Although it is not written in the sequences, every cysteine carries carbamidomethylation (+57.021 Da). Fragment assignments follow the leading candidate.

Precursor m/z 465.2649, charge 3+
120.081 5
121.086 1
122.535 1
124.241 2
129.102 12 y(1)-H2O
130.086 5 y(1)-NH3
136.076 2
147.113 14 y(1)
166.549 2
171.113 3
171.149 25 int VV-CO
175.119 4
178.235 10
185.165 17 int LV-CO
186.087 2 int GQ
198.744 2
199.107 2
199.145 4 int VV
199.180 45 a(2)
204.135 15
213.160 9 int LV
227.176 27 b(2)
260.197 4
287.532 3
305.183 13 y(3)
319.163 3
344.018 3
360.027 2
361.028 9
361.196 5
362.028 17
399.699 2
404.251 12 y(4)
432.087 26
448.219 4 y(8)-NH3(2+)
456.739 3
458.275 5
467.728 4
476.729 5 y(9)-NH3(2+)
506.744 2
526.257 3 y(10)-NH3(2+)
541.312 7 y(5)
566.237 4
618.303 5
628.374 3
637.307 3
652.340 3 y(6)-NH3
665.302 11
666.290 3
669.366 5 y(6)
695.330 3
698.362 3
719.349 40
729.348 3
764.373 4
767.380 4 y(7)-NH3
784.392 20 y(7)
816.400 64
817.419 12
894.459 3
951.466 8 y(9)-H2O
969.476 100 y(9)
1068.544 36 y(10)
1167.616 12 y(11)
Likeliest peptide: ILVVGQDQHVGTK
Probability: 99%
PTMs: none | Intensity explained: 57% | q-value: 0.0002 | Precursor neutral mass: 1392.773 Da

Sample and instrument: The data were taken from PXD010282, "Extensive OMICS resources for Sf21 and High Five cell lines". Organisms in this study: Spodoptera frugiperda and Trichoplusia ni. Experimental condition: strain: High Five; material: cells; extract: tryptic peptides, high pH reversed-phase prefractionated; method: MaxQuant Andromeda peak list, HCD FTMS. For digestion, trypsin was used. The peak lists were processed by MaxQuant, which moves fragments of known charge to their 1+ m/z.